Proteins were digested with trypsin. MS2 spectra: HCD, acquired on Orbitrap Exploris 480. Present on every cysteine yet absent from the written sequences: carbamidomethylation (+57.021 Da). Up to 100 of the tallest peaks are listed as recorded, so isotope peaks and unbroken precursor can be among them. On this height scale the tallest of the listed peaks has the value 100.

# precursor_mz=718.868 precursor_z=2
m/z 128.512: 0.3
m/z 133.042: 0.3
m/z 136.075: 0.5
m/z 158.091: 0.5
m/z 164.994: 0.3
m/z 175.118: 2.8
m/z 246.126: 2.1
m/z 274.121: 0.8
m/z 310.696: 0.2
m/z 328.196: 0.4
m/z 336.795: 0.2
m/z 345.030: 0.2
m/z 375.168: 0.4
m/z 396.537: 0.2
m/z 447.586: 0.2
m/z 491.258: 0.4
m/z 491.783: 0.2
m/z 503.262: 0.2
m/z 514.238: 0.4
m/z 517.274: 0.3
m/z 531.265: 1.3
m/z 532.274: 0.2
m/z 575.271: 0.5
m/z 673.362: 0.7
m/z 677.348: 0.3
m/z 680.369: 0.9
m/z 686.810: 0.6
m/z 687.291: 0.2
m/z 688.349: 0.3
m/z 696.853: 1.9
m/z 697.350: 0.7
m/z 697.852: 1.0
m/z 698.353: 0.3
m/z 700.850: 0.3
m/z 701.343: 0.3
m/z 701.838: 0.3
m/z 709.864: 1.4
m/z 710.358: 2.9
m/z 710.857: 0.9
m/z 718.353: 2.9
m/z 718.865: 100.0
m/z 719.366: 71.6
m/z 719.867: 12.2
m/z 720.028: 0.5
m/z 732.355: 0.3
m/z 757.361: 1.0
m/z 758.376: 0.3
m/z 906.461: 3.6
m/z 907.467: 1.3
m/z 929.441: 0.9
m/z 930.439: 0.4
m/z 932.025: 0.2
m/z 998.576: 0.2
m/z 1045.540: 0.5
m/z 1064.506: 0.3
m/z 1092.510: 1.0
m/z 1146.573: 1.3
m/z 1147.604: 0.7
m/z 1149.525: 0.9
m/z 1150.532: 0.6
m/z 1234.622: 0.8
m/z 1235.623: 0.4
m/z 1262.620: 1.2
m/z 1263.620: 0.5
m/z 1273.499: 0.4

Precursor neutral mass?
1435.721 Da, obtained as 2 × (m/z − 1.00728).

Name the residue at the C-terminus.
Arginine [R].

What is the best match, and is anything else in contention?
1. CITRPETAYGLR (confidence 99%)

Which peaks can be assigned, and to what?
y1	175.118
y6	680.369
y8	906.461
b2	274.121
b3	375.168
b4	531.265
b6	757.361
b8	929.441
b9	1092.510
b10	1149.525
b10 2+	575.271
b11	1262.620
y1-NH3	158.091
y3-NH3	328.196
y4-NH3	491.258
y9-NH3	1045.540
y10-NH3	1146.573
b4-NH3	514.238
a1	133.042
a2	246.126
a9	1064.506
a11	1234.622
precursor-H2O 2+	709.864
precursor-NH3 2+	710.358
precursor 2+	718.865
Imm-Y	136.075
precursor-NH3 2+ 13C	710.857
precursor 2+ 13C	719.366
precursor 2+ 13C2	719.867
y8 13C	907.467
b8 13C	930.439
b10 13C	1150.532
a11 13C	1235.623
b11 13C	1263.620

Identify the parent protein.
Vitellogenin-3 (vit-3, Q9N4J2), residues 206 to 217; it is shared, with other genes numbering 2.

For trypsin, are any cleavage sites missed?
There are none.

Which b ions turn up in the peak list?
b2, b3, b4, b6, b8, b9, b10 and b11.

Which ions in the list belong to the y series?
y1, y6 and y8.